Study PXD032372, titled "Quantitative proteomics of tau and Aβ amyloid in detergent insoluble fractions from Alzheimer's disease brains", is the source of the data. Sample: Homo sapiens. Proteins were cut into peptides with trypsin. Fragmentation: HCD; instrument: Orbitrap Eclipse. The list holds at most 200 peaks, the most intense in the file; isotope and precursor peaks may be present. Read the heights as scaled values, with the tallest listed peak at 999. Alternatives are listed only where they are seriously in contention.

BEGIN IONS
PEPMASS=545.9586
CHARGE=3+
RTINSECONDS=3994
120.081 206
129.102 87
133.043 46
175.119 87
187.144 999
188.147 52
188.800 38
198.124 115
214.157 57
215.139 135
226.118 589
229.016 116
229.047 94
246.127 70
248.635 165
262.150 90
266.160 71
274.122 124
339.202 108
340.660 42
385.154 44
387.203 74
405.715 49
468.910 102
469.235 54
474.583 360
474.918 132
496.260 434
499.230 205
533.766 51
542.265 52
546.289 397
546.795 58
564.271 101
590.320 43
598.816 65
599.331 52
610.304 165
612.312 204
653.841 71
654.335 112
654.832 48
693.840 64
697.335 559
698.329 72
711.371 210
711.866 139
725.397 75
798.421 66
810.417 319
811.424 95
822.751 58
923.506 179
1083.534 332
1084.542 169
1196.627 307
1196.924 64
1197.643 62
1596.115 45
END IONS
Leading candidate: TLPQIC[+57.0215]LLSNPHSR [confident]
Mods: carbamidomethylation on C6; Elemental formula: C70H118N22O21S; Calculated mass: 1634.8563 Da; Precursor mass error: -1.4 ppm; Intensity explained: 76%; Bonds covered: 10 of 13; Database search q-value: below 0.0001; Protein match: Ephexin-1 (NGEF, Q8N5V2); Precursor neutral mass: 1634.854 Da; Residues whose order the peaks leave open: T1-L2, P3-Q4, P11-H12
Assigned peaks: 133.04 Imm-C(cam), 175.12 y1+, 187.14 a2+, 188.15 a2+ M+1, 198.12 int. PQ-CO, 215.14 b2+, 226.12 int. PQ, 246.13 int. IC[+57.0215]-CO, 248.64 y4++, 262.15 y2+, 274.12 int. IC[+57.0215], 339.20 int. LPQ, 340.66 y6-NH3++, 387.20 int. IC[+57.0215]L, 405.72 y7++, 474.58 y12+++, 474.92 y12+++ M+1, 496.26 y4+, 499.23 int. PQIC[+57.0215], 533.77 y9-NH3++, 542.27 y9++, 598.82 y10++, 610.30 y5+, 653.84 y11-H2O++, 654.34 y11-NH3++, 654.83 y11-NH3++ M+1, 697.34 y6+, 711.37 y12++, 711.87 y12++ M+1, 725.40 int. PQIC[+57.0215]LL, 810.42 y7+, 811.42 y7+ M+1, 923.51 y8+, 1083.53 y9+, 1084.54 y9+ M+1, 1196.63 y10+